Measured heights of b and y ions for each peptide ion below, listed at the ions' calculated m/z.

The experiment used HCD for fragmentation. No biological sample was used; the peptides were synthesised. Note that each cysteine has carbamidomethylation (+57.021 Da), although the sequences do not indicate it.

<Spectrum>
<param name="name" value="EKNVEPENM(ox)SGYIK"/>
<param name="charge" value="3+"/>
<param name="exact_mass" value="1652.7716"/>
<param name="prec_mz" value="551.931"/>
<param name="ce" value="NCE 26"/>
<msms>
<ion mz="1054.487" y="130" annotation="y9"/>
<ion mz="957.435" y="70" annotation="y8"/>
<ion mz="940.437" y="60" annotation="b8"/>
<ion mz="828.392" y="340" annotation="y7"/>
<ion mz="826.394" y="60" annotation="b7"/>
<ion mz="714.349" y="140" annotation="y6"/>
<ion mz="697.352" y="40" annotation="b6"/>
<ion mz="600.299" y="250" annotation="b5"/>
<ion mz="592.269" y="20" annotation="y10++"/>
<ion mz="567.314" y="330" annotation="y5"/>
<ion mz="544.240" y="20" annotation="b9++"/>
<ion mz="527.747" y="999" annotation="y9++"/>
<ion mz="480.282" y="100" annotation="y4"/>
<ion mz="471.256" y="70" annotation="b4"/>
<ion mz="470.722" y="20" annotation="b8++"/>
<ion mz="423.260" y="30" annotation="y3"/>
<ion mz="414.700" y="120" annotation="y7++"/>
<ion mz="372.188" y="30" annotation="b3"/>
<ion mz="357.678" y="40" annotation="y6++"/>
<ion mz="349.179" y="20" annotation="b6++"/>
<ion mz="300.653" y="20" annotation="b5++"/>
<ion mz="260.197" y="50" annotation="y2"/>
<ion mz="258.145" y="30" annotation="b2"/>
<ion mz="147.113" y="120" annotation="y1"/>
</msms>
</Spectrum>

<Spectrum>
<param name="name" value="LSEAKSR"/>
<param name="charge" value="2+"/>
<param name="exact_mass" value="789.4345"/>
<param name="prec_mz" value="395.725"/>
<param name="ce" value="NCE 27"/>
<msms>
<ion mz="677.358" y="819" annotation="y6"/>
<ion mz="590.326" y="679" annotation="y5"/>
<ion mz="461.283" y="509" annotation="y4"/>
<ion mz="390.246" y="150" annotation="y3"/>
<ion mz="339.182" y="999" annotation="y6++"/>
<ion mz="295.666" y="120" annotation="y5++"/>
<ion mz="262.151" y="130" annotation="y2"/>
<ion mz="231.145" y="80" annotation="y4++"/>
<ion mz="201.123" y="220" annotation="b2"/>
<ion mz="175.119" y="110" annotation="y1"/>
</msms>
</Spectrum>

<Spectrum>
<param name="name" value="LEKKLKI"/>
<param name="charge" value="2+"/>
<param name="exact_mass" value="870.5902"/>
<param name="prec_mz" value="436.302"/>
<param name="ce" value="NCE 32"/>
<msms>
<ion mz="758.513" y="859" annotation="y6"/>
<ion mz="740.503" y="200" annotation="b6"/>
<ion mz="629.471" y="999" annotation="y5"/>
<ion mz="612.408" y="230" annotation="b5"/>
<ion mz="501.376" y="360" annotation="y4"/>
<ion mz="499.324" y="330" annotation="b4"/>
<ion mz="379.760" y="400" annotation="y6++"/>
<ion mz="373.281" y="190" annotation="y3"/>
<ion mz="370.755" y="779" annotation="b6++"/>
<ion mz="315.239" y="140" annotation="y5++"/>
<ion mz="260.197" y="330" annotation="y2"/>
<ion mz="243.134" y="370" annotation="b2"/>
<ion mz="132.102" y="270" annotation="y1"/>
</msms>
</Spectrum>

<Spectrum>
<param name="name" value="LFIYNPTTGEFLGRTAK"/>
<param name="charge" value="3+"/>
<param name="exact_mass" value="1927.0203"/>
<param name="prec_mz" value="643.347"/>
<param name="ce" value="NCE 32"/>
<msms>
<ion mz="1391.728" y="30" annotation="y13"/>
<ion mz="1277.685" y="210" annotation="y12"/>
<ion mz="1180.632" y="60" annotation="y11"/>
<ion mz="1079.584" y="140" annotation="y10"/>
<ion mz="978.537" y="180" annotation="y9"/>
<ion mz="921.515" y="40" annotation="y8"/>
<ion mz="907.975" y="110" annotation="y16++"/>
<ion mz="834.441" y="509" annotation="y15++"/>
<ion mz="792.473" y="100" annotation="y7"/>
<ion mz="777.899" y="470" annotation="y14++"/>
<ion mz="696.367" y="480" annotation="y13++"/>
<ion mz="645.404" y="70" annotation="y6"/>
<ion mz="639.346" y="999" annotation="y12++"/>
<ion mz="590.820" y="70" annotation="y11++"/>
<ion mz="540.296" y="60" annotation="y10++"/>
<ion mz="532.320" y="120" annotation="y5"/>
<ion mz="475.299" y="10" annotation="y4"/>
<ion mz="374.244" y="80" annotation="b3"/>
<ion mz="319.198" y="20" annotation="y3"/>
<ion mz="261.160" y="719" annotation="b2"/>
<ion mz="218.150" y="20" annotation="y2"/>
<ion mz="147.113" y="60" annotation="y1"/>
</msms>
</Spectrum>

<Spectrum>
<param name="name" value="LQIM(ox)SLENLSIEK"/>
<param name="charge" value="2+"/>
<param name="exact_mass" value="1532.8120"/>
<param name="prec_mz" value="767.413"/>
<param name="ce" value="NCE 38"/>
<msms>
<ion mz="1292.677" y="30" annotation="y11"/>
<ion mz="1179.593" y="60" annotation="y10"/>
<ion mz="1032.557" y="190" annotation="y9"/>
<ion mz="945.525" y="80" annotation="y8"/>
<ion mz="832.441" y="150" annotation="y7"/>
<ion mz="703.398" y="160" annotation="y6"/>
<ion mz="590.300" y="20" annotation="y10++"/>
<ion mz="589.356" y="110" annotation="y5"/>
<ion mz="502.269" y="20" annotation="b4"/>
<ion mz="476.271" y="330" annotation="y4"/>
<ion mz="389.239" y="120" annotation="y3"/>
<ion mz="355.234" y="120" annotation="b3"/>
<ion mz="276.155" y="180" annotation="y2"/>
<ion mz="242.150" y="999" annotation="b2"/>
<ion mz="147.113" y="120" annotation="y1"/>
</msms>
</Spectrum>

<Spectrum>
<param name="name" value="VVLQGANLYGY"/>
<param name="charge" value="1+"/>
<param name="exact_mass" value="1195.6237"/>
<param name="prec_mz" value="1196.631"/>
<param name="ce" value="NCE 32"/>
<msms>
<ion mz="998.494" y="50" annotation="y9"/>
<ion mz="958.536" y="50" annotation="b9"/>
<ion mz="885.410" y="50" annotation="y8"/>
<ion mz="795.472" y="999" annotation="b8"/>
<ion mz="757.352" y="40" annotation="y7"/>
<ion mz="682.388" y="669" annotation="b7"/>
<ion mz="629.293" y="80" annotation="y5"/>
<ion mz="568.345" y="440" annotation="b6"/>
<ion mz="515.250" y="30" annotation="y4"/>
<ion mz="497.308" y="240" annotation="b5"/>
<ion mz="440.287" y="490" annotation="b4"/>
<ion mz="402.166" y="240" annotation="y3"/>
<ion mz="312.228" y="310" annotation="b3"/>
<ion mz="239.103" y="40" annotation="y2"/>
<ion mz="199.144" y="659" annotation="b2"/>
<ion mz="182.081" y="60" annotation="y1"/>
</msms>
</Spectrum>